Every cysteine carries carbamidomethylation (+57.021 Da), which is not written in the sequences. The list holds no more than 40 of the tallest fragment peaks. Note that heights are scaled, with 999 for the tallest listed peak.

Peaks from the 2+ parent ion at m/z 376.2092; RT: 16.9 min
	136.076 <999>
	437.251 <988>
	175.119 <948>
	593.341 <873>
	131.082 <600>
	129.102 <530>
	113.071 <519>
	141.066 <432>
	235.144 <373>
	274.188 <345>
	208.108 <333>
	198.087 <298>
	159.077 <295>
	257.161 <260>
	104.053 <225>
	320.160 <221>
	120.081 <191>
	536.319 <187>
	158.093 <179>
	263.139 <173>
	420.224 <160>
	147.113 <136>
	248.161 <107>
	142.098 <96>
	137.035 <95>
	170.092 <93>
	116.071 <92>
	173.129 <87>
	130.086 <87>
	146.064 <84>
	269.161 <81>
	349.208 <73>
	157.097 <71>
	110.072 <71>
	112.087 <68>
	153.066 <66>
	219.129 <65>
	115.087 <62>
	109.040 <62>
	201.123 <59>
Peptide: GTGVYVR
P(correct): 99%
Modified residues: none
Molecular formula: C33H54N10O10
Calculated mass: 750.4024 Da
Error: +1.9 ppm
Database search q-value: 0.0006
Neutral mass: 750.404 Da
Stretches of unproven order: G1-T2
Fragment assignments:
175.119  y1
274.188  y2
437.251  y3
536.319  y4
593.341  y5
159.077  b2
158.093  y1-NH3
257.161  y2-NH3
420.224  y3-NH3
141.066  b2-H2O
198.087  b3-H2O
131.082  a2
129.102  int(GV-CO)
157.097  int(GV)
235.144  int(VY-CO)
263.139  int(VY)
320.160  int(GVY)
112.087  immonium R-NH3
136.076  immonium Y

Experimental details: Enzyme: trypsin. Spectrometer: Q Exactive.